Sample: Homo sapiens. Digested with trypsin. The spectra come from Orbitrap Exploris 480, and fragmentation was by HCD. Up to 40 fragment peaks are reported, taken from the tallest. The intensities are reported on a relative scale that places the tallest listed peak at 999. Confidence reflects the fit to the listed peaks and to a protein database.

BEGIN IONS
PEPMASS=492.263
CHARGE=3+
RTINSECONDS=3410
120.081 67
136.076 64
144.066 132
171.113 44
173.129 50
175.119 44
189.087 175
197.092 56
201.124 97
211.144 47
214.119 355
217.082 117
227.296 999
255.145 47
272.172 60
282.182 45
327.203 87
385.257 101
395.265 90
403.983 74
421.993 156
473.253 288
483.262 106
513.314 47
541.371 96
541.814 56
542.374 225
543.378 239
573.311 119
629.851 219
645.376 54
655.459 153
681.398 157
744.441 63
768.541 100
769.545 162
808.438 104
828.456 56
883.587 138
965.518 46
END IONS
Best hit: DTLSIHYLM(+15.99)LPR [99%]
Mods: oxidation on M9; Chemical formula: C66H107N17O19S; Monoisotopic mass: 1473.7650 Da; Matched intensity: 27%; Bonds covered: 8 of 11; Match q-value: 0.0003; From protein: Isoleucine--tRNA ligase, cytoplasmic (IARS1, P41252); Location: 797-808; Species: Homo sapiens; Stretches of unproven order: D1-T2, S4-I5, L8-M9
Fragment ions: 175.119 [y1]; 272.172 [y2]; 385.257 [y3]; 645.376 [y5]; 808.438 [y6]; 473.253 [y7++]; 573.311 [y9++]; 629.851 [y10++]; 217.082 [b2]; 255.145 [y2-NH3]; 744.441 [y6-CH4SO]; 189.087 [a2]; 136.076 [Y immonium]